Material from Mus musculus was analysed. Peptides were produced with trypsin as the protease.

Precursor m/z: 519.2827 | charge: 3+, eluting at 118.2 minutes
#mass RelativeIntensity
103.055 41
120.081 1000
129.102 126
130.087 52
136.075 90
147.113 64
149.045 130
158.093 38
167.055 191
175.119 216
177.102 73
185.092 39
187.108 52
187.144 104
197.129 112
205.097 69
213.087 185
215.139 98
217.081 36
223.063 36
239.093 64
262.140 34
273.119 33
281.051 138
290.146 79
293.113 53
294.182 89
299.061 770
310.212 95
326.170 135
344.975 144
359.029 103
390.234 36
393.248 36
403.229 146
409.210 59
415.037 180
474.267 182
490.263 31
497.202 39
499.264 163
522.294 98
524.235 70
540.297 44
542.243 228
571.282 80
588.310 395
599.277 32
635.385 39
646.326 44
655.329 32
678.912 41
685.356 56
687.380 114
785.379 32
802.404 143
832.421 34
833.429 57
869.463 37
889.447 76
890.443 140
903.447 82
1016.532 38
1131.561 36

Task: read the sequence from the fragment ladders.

For the precursor at m/z 519.2827 in charge state 3+, the neutral mass is 1554.826 Da.

From the C-terminus, the y series, with water plus one proton (19.018) as its origin:
y1 175.119: +156.101 = R
y2 290.146: +115.027 = D
y3 403.229: +113.083 = L/I
y4 474.267: +71.038 = A
y5 588.310: +114.043 = N
y6 687.380: +99.070 = V
y7 802.404: +115.024 = D
y8 903.447: +101.043 = T
y9 1016.532: +113.085 = L/I
y10 1131.561: +115.029 = D
Going from the last y ion to the whole peptide (MH+): 424.27 = a gap, left open

Series: b; read from: N-terminus; start: a proton (1.007):
b2 215.139: +214.132 = a gap (could be L/I + T, in either order)
b ion 540.297: +325.158 = a gap, left open
b ion 869.463: +329.166 = a gap, left open

b 215.139 plus y 1131.561 differs from the neutral mass plus two protons by 210.14 = a gap (could be L/I + P, in either order)

That gives [214.132][210.14]DLTDVNALDR; these steps do not settle the rest. Mass does not tell L from I, so L stands for either.

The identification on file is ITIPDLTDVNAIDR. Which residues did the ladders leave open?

The gap of 214.132 is IT, calculated 214.132.
The gap of 210.14 is IP, calculated 210.137.
Whole peptide: calculated 1554.825 Da, measured 1554.826.

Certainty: confident
Ion assignments:
ion	m/z
y5	588.310
int. PDLTD	542.243
y1	175.119
y4	474.267
y3	403.229
y7	802.404
int. IPD	326.170
y6	687.380
b2-H2O	197.129
a2	187.144
b2	215.139
b5-H2O	522.294
b3-H2O	310.212
y8	903.447
y5-NH3	571.282
y2	290.146
b5	540.297
y1-NH3	158.093
y9	1016.532
b8	869.463
y10	1131.561
y2-NH3	273.119
y7-NH3	785.379
Likely also present: FGFYEVFK [z=2] - y1 147.113, b2 205.097, y2 294.182, y3 393.248, y5 685.356, y6 832.421, y7 889.447